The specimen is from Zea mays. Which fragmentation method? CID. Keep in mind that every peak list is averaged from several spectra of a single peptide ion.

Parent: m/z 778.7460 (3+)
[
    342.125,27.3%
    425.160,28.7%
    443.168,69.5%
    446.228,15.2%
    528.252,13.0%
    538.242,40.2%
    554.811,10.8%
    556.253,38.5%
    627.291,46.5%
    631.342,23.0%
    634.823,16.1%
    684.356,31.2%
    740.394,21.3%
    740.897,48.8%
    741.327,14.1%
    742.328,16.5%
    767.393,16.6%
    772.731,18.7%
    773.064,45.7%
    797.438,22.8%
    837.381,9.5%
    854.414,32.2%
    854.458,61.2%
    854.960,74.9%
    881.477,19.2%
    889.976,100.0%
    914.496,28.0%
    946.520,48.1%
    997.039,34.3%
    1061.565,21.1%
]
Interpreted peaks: y4 (446.228), y6 (631.342), y8 (881.477), y10^2 (554.811), y11^2 (634.823), y12^2 (684.356), y13^2 (740.897), y14^2 (797.438), y15^2 (854.458), y16^2 (889.976), y17^2 (946.520), y18^2 (997.039), y19^2 (1061.565), y20^3 (740.394), b3 (342.125), b4 (443.168), b5 (556.253), b6 (627.291), b7 (741.327), b8 (854.414), b4-H2O (425.160), b5-H2O (538.242), b8-NH3 (837.381), a5 (528.252), parent-H2O^3 (772.731), parent-NH3^3 (773.064), y15^2 M+1 (854.960)
Possible identities:
#1 DPETLANLIVC(cam)NLHLGKPSSR	99%
Chemical formula: C100H168N30O32S
Monoisotopic mass: 2333.2162 Da
Intensity explained: 94%